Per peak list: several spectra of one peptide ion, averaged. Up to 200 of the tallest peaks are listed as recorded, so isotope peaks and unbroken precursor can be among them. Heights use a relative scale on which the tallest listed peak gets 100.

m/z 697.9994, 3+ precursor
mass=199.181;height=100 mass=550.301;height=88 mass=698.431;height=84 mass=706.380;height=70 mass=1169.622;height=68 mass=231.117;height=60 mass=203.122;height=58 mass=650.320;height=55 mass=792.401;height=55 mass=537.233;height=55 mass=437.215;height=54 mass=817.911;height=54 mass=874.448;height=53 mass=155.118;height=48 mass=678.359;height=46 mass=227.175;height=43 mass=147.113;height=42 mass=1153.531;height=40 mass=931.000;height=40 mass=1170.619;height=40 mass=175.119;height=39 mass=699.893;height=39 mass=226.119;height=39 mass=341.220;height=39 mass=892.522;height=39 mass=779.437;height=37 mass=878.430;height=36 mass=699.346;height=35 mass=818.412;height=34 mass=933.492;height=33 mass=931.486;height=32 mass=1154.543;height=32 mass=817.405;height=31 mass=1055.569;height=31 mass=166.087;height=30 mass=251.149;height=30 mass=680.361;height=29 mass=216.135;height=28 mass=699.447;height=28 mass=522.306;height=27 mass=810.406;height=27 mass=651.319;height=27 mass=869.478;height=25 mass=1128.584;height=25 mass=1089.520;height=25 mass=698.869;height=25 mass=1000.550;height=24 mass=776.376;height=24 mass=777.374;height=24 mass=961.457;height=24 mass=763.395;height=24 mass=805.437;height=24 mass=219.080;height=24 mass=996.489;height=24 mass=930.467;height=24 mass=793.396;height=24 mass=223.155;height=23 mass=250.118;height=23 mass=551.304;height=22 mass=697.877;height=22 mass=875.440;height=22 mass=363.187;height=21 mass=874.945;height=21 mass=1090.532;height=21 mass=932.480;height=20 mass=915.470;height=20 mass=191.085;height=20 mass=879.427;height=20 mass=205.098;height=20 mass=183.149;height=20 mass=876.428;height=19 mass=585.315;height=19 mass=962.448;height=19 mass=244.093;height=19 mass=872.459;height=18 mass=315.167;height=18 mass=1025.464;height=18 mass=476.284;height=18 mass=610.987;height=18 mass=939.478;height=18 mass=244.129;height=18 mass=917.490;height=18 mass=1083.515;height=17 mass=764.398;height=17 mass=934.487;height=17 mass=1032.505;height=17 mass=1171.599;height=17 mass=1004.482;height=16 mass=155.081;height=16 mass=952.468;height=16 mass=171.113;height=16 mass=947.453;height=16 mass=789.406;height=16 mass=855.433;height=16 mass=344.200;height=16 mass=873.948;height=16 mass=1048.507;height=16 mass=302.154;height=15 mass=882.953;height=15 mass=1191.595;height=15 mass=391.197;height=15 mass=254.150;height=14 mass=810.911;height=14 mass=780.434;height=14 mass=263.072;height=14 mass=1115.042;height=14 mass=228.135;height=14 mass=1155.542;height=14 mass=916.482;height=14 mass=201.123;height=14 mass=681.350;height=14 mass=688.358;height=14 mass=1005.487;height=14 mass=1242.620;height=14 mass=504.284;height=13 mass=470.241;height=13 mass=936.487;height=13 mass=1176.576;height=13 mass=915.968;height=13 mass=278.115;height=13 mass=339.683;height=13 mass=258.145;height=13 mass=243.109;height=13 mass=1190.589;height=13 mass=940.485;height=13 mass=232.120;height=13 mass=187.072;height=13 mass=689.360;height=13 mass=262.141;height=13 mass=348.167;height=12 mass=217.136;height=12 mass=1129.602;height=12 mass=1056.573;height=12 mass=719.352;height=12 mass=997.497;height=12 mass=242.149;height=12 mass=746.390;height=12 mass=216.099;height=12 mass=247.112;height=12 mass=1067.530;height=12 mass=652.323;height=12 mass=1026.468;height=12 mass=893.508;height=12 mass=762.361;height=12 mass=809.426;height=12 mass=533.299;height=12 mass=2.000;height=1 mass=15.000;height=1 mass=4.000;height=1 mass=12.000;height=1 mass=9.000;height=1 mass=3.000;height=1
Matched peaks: 550.301: b5, 650.320: y5, 792.401: b7, 537.233: y4, 437.215: b4, 678.359: b6, 147.113: y1, 1153.531: y10, 878.430: y7, 1154.543: y10+i, 251.149: b2, 522.306: a5, 651.319: y5+i, 1089.520: y10-CH4SO, 961.457: y8-CH4SO, 763.395: y6, 996.489: b9, 793.396: b7+i, 223.155: a2, 551.304: b5+i, 363.187: y3, 1090.532: y10-CH4SO+i, 879.427: y7+i, 962.448: y8-CH4SO+i, 1025.464: y8, 939.478: b8, 244.129: y2-H2O, 764.398: a7, 1032.505: y9-CH4SO, 1155.542: y10+2i, 470.241: b8^2, 339.683: b6^2, 940.485: b8+i, 262.141: y2, 348.167: b3-H2O, 997.497: b9+i, 1067.530: b10, 652.323: y17^3, 1026.468: y8+i
Shortlist:
#1 HLDAIQNFGAM[Oxidation]DILC[Propionamide]TDK	very strong, 99%
Mods: oxidation on M11 and propionamide on C15
Formula: C89H142N24O30S2
Explained intensity: 29%
Bonds covered: 16 of 17
From protein: Magnesium-transporting ATPase, P-type 1 (mgtA, P0ABB8)

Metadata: Organism of origin: Escherichia coli. Fragmentation technique: HCD.